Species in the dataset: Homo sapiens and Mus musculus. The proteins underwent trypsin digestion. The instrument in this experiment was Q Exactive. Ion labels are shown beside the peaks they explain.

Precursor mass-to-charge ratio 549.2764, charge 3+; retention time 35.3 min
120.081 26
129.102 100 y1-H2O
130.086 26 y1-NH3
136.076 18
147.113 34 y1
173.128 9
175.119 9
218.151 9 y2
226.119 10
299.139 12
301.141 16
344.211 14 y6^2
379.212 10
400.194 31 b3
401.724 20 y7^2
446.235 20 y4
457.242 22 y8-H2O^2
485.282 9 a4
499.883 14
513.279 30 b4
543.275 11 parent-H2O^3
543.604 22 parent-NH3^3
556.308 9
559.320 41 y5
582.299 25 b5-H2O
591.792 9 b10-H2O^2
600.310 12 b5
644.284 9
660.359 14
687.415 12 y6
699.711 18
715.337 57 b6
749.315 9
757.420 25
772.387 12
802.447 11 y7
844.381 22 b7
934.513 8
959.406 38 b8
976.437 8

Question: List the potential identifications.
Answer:
1. RENLSDEDKLNNAK, probability 99%